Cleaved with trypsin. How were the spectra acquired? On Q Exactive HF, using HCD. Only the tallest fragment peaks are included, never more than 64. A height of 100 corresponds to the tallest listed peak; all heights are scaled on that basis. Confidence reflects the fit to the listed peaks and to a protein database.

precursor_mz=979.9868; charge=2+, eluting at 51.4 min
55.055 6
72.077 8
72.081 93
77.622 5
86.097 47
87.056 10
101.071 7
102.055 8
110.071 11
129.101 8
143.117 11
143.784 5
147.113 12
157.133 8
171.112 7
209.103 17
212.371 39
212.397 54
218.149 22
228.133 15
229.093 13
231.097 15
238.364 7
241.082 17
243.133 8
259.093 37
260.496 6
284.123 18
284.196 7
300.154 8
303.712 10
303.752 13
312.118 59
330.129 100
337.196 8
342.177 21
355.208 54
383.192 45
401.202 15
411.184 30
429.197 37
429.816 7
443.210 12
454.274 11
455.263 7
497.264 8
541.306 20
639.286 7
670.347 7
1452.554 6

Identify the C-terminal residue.
Lysine (K).

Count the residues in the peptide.
17 residues in total.

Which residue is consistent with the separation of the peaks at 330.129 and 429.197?
The residue mass of valine (V) is 99.068, which matches the gap of 99.068.

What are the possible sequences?
EEAVLNNIQFMESVHAK [near certain, 99%]

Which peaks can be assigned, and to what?
mz,ion
72.081,imm. V
86.097,imm. L/I
87.056,imm. N
101.071,imm. Q
102.055,a1
110.071,imm. H
129.101,y1-H2O
143.117,internal AV-CO
147.113,y1
171.112,internal AV
209.103,internal HA
218.149,y2
228.133,internal LN
229.093,internal NN
231.097,a2
241.082,b2-H2O
259.093,b2
284.196,internal AVL
300.154,internal EAV
312.118,b3-H2O
330.129,b3
337.196,y3-H2O
342.177,internal LNN
355.208,y3
401.202,a4
411.184,b4-H2O
429.197,b4
454.274,y4
455.263,internal LNNI
541.306,y5
639.286,b6-NH3
670.347,y6

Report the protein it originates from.
ribonucleoside-diphosphate reductase (nrdF, A0A3F3HC31), residues 92 to 108.

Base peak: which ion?
m/z 330.129 is b3: the first 3 residues (EEA), charge 1+.